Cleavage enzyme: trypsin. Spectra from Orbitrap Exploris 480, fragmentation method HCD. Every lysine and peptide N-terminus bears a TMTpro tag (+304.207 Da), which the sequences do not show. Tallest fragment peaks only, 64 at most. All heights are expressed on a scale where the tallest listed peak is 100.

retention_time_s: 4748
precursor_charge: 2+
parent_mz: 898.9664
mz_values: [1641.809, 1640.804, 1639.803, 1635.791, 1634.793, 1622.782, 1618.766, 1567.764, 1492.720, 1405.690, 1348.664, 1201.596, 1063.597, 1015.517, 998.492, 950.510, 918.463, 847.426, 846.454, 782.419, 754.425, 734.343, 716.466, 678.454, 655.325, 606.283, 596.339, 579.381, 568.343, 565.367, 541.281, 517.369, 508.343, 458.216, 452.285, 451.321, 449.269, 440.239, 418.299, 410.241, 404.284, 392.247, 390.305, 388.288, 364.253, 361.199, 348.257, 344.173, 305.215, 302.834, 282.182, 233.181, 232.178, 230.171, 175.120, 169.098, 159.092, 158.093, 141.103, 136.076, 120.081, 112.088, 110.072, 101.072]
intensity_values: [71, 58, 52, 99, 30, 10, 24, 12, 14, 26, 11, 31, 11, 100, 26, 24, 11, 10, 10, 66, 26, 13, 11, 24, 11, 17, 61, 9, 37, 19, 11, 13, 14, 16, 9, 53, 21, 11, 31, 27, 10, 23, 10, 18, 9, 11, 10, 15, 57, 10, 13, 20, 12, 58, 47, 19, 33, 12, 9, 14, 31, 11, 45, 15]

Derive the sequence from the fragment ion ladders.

For the precursor at m/z 898.9664 in charge state 2+, the neutral mass is 1795.918 Da.

y series (read from the C-terminus; start 19.018, water plus a proton):
y1 175.120: +156.102 = R
y2 361.199: +186.079 = W
y4 606.283: +245.084 = a mass that would fit M + N
y5 734.343: +128.060 = Q
y6 847.426: +113.083 = L/I
y7 918.463: +71.037 = A
y8 1015.517: +97.054 = P
y9 1201.596: +186.079 = W
y10 1348.664: +147.068 = F
y11 1405.690: +57.026 = G
The gap from the last y ion to the whole peptide (MH+) is 391.24, which corresponds to S with the terminal +304.21

b ladder (N-terminus first), start = proton (1.007):
b1 392.247: +391.240 = S with the terminal +304.21
b2 449.269: +57.022 = G
b3 596.339: +147.070 = F
b4 782.419: +186.080 = W
b6 950.510: +168.091 = a mass that would fit A + P
b7 1063.597: +113.087 = L/I

Together the steps give SGFWPALQ(245.084 Da)WR, with each open stretch written as its mass. Each L may be isoleucine.

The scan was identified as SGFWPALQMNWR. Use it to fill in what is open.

Gap 245.084 -> MN (245.083)
The peptide's calculated mass is 1795.915 Da.

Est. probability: 0.99
Fragment assignments:
101.07	Q immonium
112.09	R-NH3 immonium
120.08	F immonium
141.10	internal PA-CO
158.09	y1-NH3
159.09	W immonium
169.10	internal PA
175.12	y1
282.18	internal PAL
305.22	tag ion
344.17	y2-NH3
361.20	y2
364.25	a1
392.25	b1
410.24	internal PALQ
449.27	b2
458.22	y3-NH3
541.28	internal PALQM
568.34	a3
596.34	b3
606.28	y4
655.33	internal PALQMN
734.34	y5
754.43	a4
782.42	b4
847.43	y6
918.46	y7
950.51	b6
998.49	y8-NH3
1015.52	y8
1063.60	b7
1201.60	y9
1348.66	y10
1405.69	y11